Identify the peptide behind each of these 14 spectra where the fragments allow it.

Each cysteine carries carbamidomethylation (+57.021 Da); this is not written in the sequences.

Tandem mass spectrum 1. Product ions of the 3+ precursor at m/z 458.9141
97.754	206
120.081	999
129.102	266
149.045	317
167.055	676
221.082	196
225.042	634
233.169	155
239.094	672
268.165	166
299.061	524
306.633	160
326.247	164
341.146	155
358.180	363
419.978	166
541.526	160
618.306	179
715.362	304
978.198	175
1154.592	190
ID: ITAFLNPDQVEK 0.60
Annotation: y5 618.31; y6 715.36; y6 2+ 358.18; y1-H2O 129.10; b3-H2O 268.17; int. PDQ 341.15; F immonium 120.08

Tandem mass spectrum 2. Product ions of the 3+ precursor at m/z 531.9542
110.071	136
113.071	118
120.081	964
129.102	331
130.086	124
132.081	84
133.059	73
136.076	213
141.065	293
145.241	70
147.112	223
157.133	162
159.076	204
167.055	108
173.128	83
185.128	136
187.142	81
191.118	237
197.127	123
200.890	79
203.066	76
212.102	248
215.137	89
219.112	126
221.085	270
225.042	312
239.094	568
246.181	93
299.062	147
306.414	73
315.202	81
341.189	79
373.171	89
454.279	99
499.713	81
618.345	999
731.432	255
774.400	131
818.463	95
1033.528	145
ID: GTAIAFAGSSISDAVVK 0.90
Mass error: -0.1 ppm
Bond coverage: 7 of 16
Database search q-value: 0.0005
Annotation: y1 147.11; y2 246.18; y3 2+ 173.13; y6 618.35; y7 731.43; y8 818.46; b2 159.08; y1-H2O 129.10; y1-NH3 130.09; b2-H2O 141.07; b3-H2O 212.10; int. AI-CO 157.13; int. AI 185.13; int. AF-CO 191.12; int. SD 203.07; int. AF 219.11; int. SDAV 373.17; F immonium 120.08

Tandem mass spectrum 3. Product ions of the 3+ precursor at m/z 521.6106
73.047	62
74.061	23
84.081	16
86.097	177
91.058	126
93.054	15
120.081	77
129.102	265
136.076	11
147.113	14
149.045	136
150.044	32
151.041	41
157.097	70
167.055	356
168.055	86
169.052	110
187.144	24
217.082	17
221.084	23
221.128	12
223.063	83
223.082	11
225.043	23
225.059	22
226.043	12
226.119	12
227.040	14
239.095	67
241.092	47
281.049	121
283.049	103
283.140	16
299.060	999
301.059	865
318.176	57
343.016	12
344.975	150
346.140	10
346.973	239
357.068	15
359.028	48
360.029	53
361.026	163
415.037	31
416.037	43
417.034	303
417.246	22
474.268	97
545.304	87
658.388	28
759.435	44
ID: GVDTFNGLTLAGVGNK 0.99
Mass error: -0.0 ppm
Bond coverage: 8 of 15
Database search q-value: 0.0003
Annotation: y1 147.11; y1 2+ 74.06; y3 318.18; y4 417.25; y5 474.27; y6 545.30; y7 658.39; y8 759.44; b2 157.10; a2 129.10; K-NH3 immonium 84.08; L/I immonium 86.10; F immonium 120.08

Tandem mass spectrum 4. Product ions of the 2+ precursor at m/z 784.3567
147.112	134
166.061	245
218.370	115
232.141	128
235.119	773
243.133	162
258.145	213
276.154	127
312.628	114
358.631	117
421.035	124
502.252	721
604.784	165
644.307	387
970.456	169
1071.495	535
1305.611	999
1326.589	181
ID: FDPHTSYFAPEEK 0.99
Mass error: -0.1 ppm
Bond coverage: 7 of 12
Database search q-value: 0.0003
Annotation: y1 147.11; y2 276.15; y4 502.25; y8 970.46; y9 1071.50; y10 2+ 604.78; y11 1305.61; y2-H2O 258.15; y11-H2O 2+ 644.31; int. PH 235.12

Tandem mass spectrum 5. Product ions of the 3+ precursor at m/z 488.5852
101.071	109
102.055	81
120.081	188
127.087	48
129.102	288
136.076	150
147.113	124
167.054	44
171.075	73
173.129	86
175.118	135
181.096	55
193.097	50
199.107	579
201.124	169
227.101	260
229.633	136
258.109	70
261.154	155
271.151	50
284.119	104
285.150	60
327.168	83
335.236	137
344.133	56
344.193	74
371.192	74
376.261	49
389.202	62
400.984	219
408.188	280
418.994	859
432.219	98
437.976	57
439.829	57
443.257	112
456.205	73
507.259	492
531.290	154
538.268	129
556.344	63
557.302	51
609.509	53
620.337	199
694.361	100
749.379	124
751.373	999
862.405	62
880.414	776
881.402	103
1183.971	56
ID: ISTSPTQEIVM[Oxidation]NK 0.99
Mass error: +0.0 ppm
Bond coverage: 8 of 12
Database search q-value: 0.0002
Annotation: y1 147.11; y2 261.15; y3 408.19; y4 507.26; y5 620.34; y6 749.38; y9 2+ 538.27; b2 201.12; b4 389.20; y1-H2O 129.10; y3-CH4SO 344.19; y4-CH4SO 443.26; y5-CH4SO 556.34; b4-H2O 371.19; a2 173.13; int. PTQE 456.21; Q immonium 101.07; E immonium 102.06

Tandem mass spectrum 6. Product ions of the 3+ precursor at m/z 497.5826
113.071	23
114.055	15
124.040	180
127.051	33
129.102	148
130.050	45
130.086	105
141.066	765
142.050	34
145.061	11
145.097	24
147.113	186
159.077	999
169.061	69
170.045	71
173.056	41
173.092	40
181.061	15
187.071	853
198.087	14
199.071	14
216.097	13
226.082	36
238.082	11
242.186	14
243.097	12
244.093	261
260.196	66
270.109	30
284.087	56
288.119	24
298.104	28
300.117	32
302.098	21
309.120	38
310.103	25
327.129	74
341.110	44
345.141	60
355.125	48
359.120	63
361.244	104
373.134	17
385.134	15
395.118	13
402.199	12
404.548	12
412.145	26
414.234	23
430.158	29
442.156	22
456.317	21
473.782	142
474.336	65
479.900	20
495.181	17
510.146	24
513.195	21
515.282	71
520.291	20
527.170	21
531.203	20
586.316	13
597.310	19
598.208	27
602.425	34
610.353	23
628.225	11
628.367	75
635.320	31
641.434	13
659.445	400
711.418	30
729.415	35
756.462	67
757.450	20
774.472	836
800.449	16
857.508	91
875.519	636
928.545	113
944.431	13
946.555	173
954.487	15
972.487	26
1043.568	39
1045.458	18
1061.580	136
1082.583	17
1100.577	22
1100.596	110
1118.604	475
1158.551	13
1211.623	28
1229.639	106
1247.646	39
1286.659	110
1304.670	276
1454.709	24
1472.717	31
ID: ENTSNLSEDQLIK 0.90
Mass error: -0.0 ppm
Bond coverage: 4 of 12
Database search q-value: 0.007
Annotation: y1 147.11; y2 260.20; y11 1247.65; b2 244.09; b3 345.14; y1-H2O 129.10; y1-NH3 130.09; y2-H2O 242.19; y11-H2O 1229.64; b2-H2O 226.08; b3-H2O 327.13; a2 216.10

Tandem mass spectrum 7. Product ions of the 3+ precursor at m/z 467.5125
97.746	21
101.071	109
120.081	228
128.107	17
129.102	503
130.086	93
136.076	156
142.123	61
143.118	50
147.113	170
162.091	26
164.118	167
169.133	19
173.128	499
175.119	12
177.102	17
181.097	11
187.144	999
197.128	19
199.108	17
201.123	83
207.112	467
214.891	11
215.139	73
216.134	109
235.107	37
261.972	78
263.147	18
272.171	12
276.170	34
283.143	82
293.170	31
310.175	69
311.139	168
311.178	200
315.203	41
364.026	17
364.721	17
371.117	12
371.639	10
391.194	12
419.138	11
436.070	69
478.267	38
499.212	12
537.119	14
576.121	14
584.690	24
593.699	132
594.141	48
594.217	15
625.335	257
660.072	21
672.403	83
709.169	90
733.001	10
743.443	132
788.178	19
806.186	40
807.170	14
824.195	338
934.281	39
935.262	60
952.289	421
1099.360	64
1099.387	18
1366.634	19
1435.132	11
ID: none found

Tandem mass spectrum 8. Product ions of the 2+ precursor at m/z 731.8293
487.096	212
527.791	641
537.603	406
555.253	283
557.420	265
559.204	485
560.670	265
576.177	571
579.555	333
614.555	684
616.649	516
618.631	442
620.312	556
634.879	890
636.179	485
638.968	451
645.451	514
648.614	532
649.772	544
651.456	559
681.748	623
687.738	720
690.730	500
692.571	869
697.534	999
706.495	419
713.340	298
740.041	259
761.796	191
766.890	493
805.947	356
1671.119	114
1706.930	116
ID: unidentified

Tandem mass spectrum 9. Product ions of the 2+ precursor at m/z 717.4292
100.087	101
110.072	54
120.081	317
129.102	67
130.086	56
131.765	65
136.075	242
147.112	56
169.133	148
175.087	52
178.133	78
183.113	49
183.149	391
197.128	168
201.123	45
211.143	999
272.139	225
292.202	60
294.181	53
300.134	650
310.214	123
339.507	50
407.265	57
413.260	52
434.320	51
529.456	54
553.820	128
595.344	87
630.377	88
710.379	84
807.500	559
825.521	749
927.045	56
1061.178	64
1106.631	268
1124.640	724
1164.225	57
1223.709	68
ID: unknown

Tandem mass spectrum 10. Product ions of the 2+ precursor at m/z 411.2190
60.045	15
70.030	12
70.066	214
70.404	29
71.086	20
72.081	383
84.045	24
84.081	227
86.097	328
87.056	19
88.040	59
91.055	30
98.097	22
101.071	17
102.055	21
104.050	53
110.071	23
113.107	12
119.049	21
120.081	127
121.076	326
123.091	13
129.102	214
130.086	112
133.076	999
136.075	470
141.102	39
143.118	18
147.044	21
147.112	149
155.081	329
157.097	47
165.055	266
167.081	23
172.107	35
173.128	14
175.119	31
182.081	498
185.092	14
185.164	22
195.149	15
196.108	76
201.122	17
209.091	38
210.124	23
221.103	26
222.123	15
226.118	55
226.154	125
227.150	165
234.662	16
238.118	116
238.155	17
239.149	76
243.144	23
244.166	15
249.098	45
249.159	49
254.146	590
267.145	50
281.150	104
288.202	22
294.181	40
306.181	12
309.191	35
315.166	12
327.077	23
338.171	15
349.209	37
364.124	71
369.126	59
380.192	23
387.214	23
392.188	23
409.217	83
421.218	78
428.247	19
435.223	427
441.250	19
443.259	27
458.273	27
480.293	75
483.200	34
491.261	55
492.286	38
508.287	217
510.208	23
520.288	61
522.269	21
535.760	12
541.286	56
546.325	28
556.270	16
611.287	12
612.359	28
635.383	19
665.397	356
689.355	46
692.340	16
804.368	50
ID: no confident match

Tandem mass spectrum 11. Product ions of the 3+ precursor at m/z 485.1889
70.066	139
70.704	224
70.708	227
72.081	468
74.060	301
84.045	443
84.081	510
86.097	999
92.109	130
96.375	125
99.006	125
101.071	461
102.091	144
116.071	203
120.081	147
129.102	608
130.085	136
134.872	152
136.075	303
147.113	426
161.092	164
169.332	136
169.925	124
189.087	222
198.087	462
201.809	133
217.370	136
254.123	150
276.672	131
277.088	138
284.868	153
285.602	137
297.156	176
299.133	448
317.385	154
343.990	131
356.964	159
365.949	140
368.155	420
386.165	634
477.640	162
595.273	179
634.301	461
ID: unknown

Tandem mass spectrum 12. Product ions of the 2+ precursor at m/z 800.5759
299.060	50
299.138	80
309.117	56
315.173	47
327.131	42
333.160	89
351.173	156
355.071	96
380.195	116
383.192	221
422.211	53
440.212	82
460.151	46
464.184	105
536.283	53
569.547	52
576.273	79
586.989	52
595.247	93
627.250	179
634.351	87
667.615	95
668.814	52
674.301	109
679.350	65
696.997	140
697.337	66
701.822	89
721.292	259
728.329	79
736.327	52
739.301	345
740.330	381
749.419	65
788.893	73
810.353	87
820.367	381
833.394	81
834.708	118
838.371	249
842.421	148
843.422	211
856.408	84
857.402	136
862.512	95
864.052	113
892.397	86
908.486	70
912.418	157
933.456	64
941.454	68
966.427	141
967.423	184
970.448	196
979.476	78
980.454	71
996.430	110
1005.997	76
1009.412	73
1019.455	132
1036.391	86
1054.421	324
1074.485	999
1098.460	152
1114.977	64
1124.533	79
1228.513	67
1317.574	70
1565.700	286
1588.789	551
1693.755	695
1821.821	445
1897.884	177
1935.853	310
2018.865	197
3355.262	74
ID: unknown

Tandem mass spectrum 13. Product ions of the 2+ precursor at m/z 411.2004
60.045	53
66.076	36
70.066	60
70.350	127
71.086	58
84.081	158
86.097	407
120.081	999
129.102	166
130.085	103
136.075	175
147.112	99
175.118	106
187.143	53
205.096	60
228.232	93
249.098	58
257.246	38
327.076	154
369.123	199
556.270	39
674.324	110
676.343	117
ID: no peptide assigned

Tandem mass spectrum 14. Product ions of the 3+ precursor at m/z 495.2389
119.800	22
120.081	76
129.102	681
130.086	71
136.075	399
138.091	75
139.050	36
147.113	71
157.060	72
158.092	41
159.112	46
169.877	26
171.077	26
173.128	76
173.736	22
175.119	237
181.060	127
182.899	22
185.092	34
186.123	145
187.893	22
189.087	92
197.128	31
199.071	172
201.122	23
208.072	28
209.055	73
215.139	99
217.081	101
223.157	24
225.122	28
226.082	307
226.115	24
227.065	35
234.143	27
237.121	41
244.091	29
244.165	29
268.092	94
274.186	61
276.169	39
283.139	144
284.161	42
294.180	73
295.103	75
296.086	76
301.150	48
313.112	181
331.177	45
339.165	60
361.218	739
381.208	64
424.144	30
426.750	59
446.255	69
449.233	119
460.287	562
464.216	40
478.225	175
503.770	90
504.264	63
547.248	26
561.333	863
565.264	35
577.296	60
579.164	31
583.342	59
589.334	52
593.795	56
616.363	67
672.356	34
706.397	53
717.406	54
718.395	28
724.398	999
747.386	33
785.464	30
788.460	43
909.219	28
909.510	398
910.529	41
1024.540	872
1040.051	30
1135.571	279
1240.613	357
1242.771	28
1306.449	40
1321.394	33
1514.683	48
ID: TLNFTQDASGSTNK 0.30
Annotation: y1 147.11; y4 449.23; y4 2+ 225.12; b2 215.14; b5 577.30; y1-H2O 129.10; y1-NH3 130.09; b2-H2O 197.13; F immonium 120.08

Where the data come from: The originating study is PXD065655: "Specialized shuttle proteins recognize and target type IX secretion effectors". Derived from Flavobacterium johnsoniae. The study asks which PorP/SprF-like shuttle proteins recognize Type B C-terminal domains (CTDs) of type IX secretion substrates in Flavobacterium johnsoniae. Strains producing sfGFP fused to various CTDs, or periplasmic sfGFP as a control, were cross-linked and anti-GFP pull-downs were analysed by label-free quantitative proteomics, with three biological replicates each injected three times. Cells cross-linked with DSSO, lysed in DDM, anti-GFP agarose pull-down, short SDS-PAGE stacking, in-gel trypsin digest; nanoLC C18 50 cm, Q Exactive Plus, data-dependent top-10 HCD, label-free quantification. Protein cleavage by trypsin. The instrument in this experiment was Q Exactive Plus. Processing: isotope clusters collapsed and converted to charge 1; other peaks left as measured.